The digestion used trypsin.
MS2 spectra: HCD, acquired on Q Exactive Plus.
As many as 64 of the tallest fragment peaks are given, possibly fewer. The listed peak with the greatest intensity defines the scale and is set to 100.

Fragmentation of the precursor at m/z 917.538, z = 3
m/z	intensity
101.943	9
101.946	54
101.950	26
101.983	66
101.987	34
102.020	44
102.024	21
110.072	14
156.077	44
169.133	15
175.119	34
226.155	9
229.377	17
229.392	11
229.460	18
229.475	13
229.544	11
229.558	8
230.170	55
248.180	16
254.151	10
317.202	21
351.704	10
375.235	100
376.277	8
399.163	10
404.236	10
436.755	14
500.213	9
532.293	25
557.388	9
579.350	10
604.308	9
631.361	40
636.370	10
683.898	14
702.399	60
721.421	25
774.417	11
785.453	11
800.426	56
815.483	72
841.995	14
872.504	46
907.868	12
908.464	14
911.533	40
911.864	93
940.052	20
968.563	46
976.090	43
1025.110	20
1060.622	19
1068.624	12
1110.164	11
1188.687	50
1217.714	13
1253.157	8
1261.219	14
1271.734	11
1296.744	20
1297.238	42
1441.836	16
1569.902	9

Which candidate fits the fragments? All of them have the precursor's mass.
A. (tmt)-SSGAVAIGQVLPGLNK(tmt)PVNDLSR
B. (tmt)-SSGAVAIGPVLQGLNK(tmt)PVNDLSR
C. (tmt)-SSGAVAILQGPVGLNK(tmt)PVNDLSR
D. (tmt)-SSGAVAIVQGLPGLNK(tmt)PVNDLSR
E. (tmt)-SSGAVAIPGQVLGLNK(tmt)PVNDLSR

The answer is B. In terms of matched b and y ions, the counts are 24 for A, 28 for B, 22 for C, 22 for D and 22 for E.

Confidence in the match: almost certain, 99%
Marked peaks:
ion	m/z
y1	175.119
cleaved tag	230.170
internal-GPV	254.151
b1	317.202
y3	375.235
b2	404.236
b4	532.293
y8^2+	579.350
y5	604.308
b5	631.361
y9^2+	636.370
y10-18^2+	683.898
b6	702.399
y11^2+	721.421
y12^2+	785.453
y7	800.426
b7	815.483
y13^2+	841.995
b8	872.504
prec-18^3+	911.533
prec-17^3+	911.864
y15^2+	940.052
y16^2+	968.563
b16^2+	976.090
y17^2+	1025.110
y18^2+	1060.622
b10	1068.624
y19^2+	1110.164
b20^2+	1188.687
y22^2+	1217.714
y9	1271.734
y11	1441.836
y12	1569.902